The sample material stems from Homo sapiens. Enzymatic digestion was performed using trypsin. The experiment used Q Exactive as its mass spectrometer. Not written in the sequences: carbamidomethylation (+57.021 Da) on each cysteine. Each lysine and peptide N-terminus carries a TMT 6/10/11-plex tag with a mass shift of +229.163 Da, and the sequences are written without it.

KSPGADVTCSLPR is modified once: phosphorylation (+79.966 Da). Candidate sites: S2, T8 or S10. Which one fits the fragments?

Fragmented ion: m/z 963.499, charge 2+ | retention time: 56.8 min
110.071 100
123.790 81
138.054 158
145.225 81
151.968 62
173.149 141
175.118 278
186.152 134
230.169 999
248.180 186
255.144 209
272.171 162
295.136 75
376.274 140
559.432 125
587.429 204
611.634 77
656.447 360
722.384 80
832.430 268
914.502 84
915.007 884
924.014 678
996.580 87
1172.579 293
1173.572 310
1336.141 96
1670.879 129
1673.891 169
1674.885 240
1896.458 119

S2 is the site: KS[Phospho]PGADVTCSLPR. Localization to S2 is in line with y7 at 832.430 and y11 at 1172.579; localization to T8 is not. S2, not S10, is consistent with y7 at 832.430 and y11 at 1172.579.

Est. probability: 0.99
Fragment annotation: 175.118 -> y1 | 230.169 -> tag ion | 255.144 -> y2-NH3 | 272.171 -> y2 | 559.432 -> a1 | 587.429 -> b1 | 656.447 -> b2-H3PO4 | 722.384 -> b10-H3PO4++ | 832.430 -> y7 | 914.502 -> precursor-H3PO4++ | 996.580 -> b6-H3PO4 | 1172.579 -> y11